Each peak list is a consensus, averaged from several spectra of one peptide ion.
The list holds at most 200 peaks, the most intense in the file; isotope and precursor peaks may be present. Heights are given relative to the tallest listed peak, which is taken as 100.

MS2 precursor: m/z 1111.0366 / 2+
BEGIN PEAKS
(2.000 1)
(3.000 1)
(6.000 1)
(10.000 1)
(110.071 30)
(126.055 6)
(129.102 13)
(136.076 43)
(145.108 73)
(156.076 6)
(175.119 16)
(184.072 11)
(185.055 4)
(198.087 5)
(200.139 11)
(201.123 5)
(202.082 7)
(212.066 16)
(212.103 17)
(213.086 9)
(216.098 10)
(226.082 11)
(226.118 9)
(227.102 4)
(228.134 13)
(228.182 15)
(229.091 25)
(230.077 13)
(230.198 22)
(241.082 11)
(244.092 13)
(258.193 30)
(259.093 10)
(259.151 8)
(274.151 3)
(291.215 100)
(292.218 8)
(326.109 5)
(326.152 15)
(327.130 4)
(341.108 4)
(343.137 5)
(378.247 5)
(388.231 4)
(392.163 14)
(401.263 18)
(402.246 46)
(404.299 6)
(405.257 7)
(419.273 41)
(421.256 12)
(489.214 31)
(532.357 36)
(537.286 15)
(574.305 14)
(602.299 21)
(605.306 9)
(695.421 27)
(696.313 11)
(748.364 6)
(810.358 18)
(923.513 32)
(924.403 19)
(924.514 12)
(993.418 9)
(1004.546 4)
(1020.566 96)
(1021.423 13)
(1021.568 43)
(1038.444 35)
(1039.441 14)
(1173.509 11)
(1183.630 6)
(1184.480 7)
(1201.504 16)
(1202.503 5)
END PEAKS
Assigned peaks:
291.215  y1 +K(+144.10)
419.273  y2 +Q
532.357  y3 +I
695.421  y4 +Y
923.513  y6 +PM
1020.566  y7 +P
1183.630  y8 +Y
258.193  b1 +(+144.10)-I
421.256  b2 +Y
696.313  b4 +DC(+57.02)
810.358  b5 +N
924.403  b6 +N
1038.444  b7 +N
1201.504  b8 +Y
401.263  y2-H2O
402.246  y2-NH3
1021.423  b7-NH3
1184.480  b8-NH3
230.198  a1
1173.509  a8
229.091  int(NN)
326.152  int(PPM)
343.137  int(NNN)
392.163  int(NNY)
489.214  int(NNYP)
602.299  int(PPMYI)
136.076  imm Y
145.108  intact tag
292.218  y1+i
924.514  y6+i
1021.568  y7+i
1039.441  b7+i
1202.503  b8+i
Interpretation: (+144.10)-IYDC(+57.02)NNNYPPMYIQK(+144.10) [99%]
Chemical formula: C94[13C]6H149N23[15N]2O28S2; Calculated mass: 2220.0587 Da; Intensity explained: 71%; Residues the ladder does not order: D3-C4, P10-M11

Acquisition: Derived from Plasmodium falciparum. Fragmentation was done with HCD.